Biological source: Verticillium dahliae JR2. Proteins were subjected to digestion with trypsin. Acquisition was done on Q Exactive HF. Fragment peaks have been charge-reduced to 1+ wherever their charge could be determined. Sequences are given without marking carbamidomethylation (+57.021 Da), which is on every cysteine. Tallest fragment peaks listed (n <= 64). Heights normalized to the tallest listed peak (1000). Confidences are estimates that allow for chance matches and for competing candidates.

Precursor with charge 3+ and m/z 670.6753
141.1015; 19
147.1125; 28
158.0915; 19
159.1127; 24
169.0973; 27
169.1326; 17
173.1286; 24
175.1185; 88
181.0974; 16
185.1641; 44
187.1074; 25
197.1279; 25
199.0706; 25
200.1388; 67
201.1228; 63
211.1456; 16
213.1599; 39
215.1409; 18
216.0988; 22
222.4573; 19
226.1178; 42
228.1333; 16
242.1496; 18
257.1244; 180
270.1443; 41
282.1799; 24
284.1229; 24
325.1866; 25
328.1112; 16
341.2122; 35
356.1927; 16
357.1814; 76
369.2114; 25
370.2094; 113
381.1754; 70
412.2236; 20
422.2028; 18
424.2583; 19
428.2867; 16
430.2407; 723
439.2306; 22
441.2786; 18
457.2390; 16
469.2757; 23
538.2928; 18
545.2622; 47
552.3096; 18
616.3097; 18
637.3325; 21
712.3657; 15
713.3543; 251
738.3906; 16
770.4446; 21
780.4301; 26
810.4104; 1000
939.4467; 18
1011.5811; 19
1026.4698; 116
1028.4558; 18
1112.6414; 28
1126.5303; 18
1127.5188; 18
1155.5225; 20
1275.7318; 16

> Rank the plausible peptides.
GAQIVSLSVESEPPADPSAR
Match probability: 99%
Other possibilities: -

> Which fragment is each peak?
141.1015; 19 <internal-PA-CO>
147.1125; 28 <none>
158.0915; 19 <y1-NH3>
159.1127; 24 <internal-VS-CO>
169.0973; 27 <internal-PA>
169.1326; 17 <none>
173.1286; 24 <internal-SL-CO>
175.1185; 88 <y1>
181.0974; 16 <none>
185.1641; 44 <internal-IV-CO>
187.1074; 25 <internal-VS>
197.1279; 25 <none>
199.0706; 25 <none>
200.1388; 67 <none>
201.1228; 63 <internal-SL>
211.1456; 16 <none>
213.1599; 39 <internal-IV>
215.1409; 18 <none>
216.0988; 22 <none>
222.4573; 19 <none>
226.1178; 42 <none>
228.1333; 16 <none>
242.1496; 18 <internal-QI>
257.1244; 180 <b3>
270.1443; 41 <none>
282.1799; 24 <none>
284.1229; 24 <internal-PAD>
325.1866; 25 <none>
328.1112; 16 <none>
341.2122; 35 <none>
356.1927; 16 <none>
357.1814; 76 <y7++>
369.2114; 25 <none>
370.2094; 113 <b4>
381.1754; 70 <internal-PPAD>
412.2236; 20 <y4-H2O>
422.2028; 18 <none>
424.2583; 19 <none>
428.2867; 16 <none>
430.2407; 723 <y4>
439.2306; 22 <none>
441.2786; 18 <a5>
457.2390; 16 <none>
469.2757; 23 <b5>
538.2928; 18 <b6-H2O>
545.2622; 47 <y5>
552.3096; 18 <none>
616.3097; 18 <y6>
637.3325; 21 <none>
712.3657; 15 <none>
713.3543; 251 <y7>
738.3906; 16 <none>
770.4446; 21 <none>
780.4301; 26 <none>
810.4104; 1000 <y8>
939.4467; 18 <y9>
1011.5811; 19 <none>
1026.4698; 116 <y10>
1028.4558; 18 <none>
1112.6414; 28 <none>
1126.5303; 18 <none>
1127.5188; 18 <none>
1155.5225; 20 <y11>
1275.7318; 16 <none>

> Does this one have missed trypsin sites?
Missed cleavages: none.

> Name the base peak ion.
That's y8 at m/z 810.4104, in other words the last 8 residues (PPADPSAR), charge 1+.